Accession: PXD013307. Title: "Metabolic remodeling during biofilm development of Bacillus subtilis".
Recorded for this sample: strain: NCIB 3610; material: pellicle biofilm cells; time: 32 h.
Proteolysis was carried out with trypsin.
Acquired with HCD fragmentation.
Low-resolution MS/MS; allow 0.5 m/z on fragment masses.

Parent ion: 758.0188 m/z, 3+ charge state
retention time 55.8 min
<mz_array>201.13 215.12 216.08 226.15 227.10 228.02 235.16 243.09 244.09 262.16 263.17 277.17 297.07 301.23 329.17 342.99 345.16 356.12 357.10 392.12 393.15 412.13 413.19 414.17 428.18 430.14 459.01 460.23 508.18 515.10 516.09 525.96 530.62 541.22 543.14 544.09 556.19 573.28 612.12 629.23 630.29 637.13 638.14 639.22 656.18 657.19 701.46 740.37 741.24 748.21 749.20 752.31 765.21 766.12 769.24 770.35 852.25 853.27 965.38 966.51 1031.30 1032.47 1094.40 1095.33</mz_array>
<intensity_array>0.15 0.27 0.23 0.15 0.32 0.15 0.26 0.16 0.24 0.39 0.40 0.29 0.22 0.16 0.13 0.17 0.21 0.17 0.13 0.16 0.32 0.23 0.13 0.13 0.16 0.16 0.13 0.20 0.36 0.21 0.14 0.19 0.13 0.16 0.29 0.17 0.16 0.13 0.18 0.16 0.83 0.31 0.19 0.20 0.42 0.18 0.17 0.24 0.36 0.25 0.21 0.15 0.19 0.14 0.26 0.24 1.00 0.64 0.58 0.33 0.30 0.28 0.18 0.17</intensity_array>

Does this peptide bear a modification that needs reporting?
No, none to report.

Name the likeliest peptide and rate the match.
  IIENADIFDFELSQEDMDK | 99%

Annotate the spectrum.
y2 = 262.16, y3 = 393.15, y4 = 508.18, y5 = 637.13, y6 = 765.21, y7 = 852.25, y8 = 965.38, y9 = 1094.40, b2 = 227.10, b3 = 356.12, b5 = 541.22, b6 = 656.18, b7 = 769.24, y2-H2O = 244.09, y6-NH3 = 748.21, b6-NH3 = 639.22, b6 iso1 = 657.19, y7 iso1 = 853.27, y8 iso1 = 966.51

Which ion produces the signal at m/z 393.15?
m/z 393.15 is labelled y3, which refers to the last 3 residues (MDK), charge 1+.

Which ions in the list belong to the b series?
b2, b3, b5, b6 and b7.

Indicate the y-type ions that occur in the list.
y2, y3, y4, y5, y6, y7, y8 and y9.

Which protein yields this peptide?
Glyoxal reductase (yvgN, O32210), residues 239 to 257.